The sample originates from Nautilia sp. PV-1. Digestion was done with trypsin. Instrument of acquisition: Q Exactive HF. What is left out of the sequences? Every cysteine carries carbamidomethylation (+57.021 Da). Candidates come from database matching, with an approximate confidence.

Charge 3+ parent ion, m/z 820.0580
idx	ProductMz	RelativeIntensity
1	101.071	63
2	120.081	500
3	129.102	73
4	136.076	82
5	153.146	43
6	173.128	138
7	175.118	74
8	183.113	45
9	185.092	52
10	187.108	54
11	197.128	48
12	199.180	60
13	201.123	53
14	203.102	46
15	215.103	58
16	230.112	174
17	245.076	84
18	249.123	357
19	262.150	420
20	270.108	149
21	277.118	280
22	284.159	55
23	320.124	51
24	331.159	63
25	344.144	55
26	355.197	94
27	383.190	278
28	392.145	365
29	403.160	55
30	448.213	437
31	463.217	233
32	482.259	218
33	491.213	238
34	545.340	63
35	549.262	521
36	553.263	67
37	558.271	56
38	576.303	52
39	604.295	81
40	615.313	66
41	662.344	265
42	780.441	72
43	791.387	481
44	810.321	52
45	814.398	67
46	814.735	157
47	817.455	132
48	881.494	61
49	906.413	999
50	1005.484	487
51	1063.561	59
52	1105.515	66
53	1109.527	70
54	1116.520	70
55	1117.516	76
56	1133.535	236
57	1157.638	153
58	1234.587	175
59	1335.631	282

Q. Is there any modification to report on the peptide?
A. No.

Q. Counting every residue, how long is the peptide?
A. Residue count: 22.

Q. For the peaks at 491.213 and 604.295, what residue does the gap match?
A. The difference is 113.082, which corresponds to leucine or isoleucine (L/I), residue mass 113.084.

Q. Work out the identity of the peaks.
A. 101.07: immonium Q; 120.08: immonium F; 173.13: TV-CO internal; 175.12: y(1); 183.11: TV-H2O internal; 185.09: TT-H2O internal; 187.11: DV-CO internal; 201.12: TV internal; 203.10: TT internal; 215.10: DV internal; 230.11: TQ internal; 245.08: ED internal; 249.12: a(2); 262.15: y(2); 277.12: b(2); 320.12: DGF internal; 331.16: TTQ internal; 344.14: EDV internal; 392.15: b(3); 448.21: y(4); 463.22: a(4); 491.21: b(4); 549.26: y(5); 558.27: y(10)-H2O++; 576.30: a(5); 604.30: b(5); 662.34: y(6); 791.39: y(7); 906.41: y(8); 1005.48: y(9); 1105.52: b(10)-H2O; 1116.52: y(10)-NH3; 1117.52: y(10)-NH3 M+1; 1133.54: y(10); 1234.59: y(11); 1335.63: y(12)

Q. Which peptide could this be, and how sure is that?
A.
1) FEDVIDGFTVTTQVDELTGESR, probability 0.99